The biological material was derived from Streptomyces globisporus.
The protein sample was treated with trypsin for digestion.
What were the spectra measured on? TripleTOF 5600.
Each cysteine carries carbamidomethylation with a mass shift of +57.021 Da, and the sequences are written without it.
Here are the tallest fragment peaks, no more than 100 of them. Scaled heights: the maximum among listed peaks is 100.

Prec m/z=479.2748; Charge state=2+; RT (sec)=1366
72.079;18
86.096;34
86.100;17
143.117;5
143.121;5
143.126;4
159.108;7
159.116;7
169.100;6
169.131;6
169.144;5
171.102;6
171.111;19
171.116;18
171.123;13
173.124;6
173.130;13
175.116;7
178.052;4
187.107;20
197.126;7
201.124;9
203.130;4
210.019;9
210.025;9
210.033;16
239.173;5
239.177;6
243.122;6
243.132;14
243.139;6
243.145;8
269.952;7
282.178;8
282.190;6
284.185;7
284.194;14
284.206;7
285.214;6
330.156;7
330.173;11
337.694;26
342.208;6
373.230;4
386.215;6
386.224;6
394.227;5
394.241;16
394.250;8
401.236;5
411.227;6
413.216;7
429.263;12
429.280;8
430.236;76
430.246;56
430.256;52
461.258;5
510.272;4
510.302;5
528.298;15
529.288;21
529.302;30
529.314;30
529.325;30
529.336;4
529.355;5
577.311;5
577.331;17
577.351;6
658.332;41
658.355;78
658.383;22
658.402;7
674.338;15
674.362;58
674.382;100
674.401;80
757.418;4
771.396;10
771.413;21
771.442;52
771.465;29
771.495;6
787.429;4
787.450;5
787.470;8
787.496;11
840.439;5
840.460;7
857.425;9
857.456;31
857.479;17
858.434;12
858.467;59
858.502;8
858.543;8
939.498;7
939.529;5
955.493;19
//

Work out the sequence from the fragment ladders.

A neutral mass of 956.535 Da follows from the precursor at m/z 479.2748 with charge 2+.

y ions: C-terminus first, starting mass water plus a proton (19.018):
y1 175.116: +156.098 = R
y(n) 430.236: +255.120 = a gap, left open
y(n) 529.314: +99.078 = V
y(n) 658.355: +129.041 = E
y(n) 771.442: +113.087 = L/I
y(n) 858.467: +87.025 = S
Subtracting the last y ion from MH+: 99.08 = V

We read the b series from the N-terminus, starting from a proton (1.007):
b2 187.107: +186.100 = possibly S + V
b(n) 528.298: +341.191 = a gap, left open

Reading, N- to C-terminus: VSLEV[255.120 Da]R (unresolved stretches are given as masses). Leu and Ile weigh the same, so both are written L.

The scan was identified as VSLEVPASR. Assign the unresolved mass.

255.120 Da is PAS, whose residues add up to 255.122.
Whole peptide: calculated 956.529 Da, measured 956.535.

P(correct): 0.99
Annotation:
ion	m/z
Imm-V	72.08
Imm-L/I	86.10
b2-18	169.10
y1	175.12
b2	187.11
b3-18	282.18
y7(2+)	386.22
b4-18	411.23
y4-17	413.22
y4	430.24
b5-18	510.30
b5	528.30
y5	529.31
y6	658.36
y7	771.44
y8-18	840.46
y8	858.47